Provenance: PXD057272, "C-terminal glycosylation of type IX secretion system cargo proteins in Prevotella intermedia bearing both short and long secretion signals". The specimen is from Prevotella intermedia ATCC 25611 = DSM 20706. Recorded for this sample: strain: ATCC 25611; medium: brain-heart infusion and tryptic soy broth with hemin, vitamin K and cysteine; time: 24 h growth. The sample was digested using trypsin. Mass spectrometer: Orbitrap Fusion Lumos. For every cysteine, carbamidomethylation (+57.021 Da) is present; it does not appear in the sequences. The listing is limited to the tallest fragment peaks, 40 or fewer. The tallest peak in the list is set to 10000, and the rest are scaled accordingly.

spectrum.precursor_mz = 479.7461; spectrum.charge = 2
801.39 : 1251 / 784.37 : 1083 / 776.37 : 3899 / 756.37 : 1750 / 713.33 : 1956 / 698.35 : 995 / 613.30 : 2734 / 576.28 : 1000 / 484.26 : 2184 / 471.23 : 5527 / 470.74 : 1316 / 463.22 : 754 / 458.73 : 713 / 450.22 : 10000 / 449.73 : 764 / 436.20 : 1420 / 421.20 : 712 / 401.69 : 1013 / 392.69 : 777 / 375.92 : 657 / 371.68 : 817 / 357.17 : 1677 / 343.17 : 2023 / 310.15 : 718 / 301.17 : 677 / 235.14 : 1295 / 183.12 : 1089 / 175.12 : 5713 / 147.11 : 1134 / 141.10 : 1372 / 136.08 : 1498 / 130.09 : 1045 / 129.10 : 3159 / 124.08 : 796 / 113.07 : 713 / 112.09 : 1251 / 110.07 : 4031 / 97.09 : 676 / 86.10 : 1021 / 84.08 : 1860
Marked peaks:
mz,ion
175.12,y1 +R
484.26,y4 +THA
613.30,y5 +E
776.37,y6 +Y
183.12,b1 +[Delta:H(2)C(2)]-R
576.28,b4 +YET
713.33,b5 +H
357.17,b5 2+
784.37,b6 +A
392.69,b6 2+
756.37,a6
470.74,p-H2O 2+
471.23,p-NH3 2+
310.15,int THA
110.07,H immonium
112.09,R-NH3 immonium
136.08,Y immonium
Best match: [Delta:H(2)C(2)]-RYETHAR
Assignment confidence: probable
Next best: n/a
Mods: an acetaldehyde adduct on the N-terminus
Error: -0.4 ppm
Intensity explained: 52%
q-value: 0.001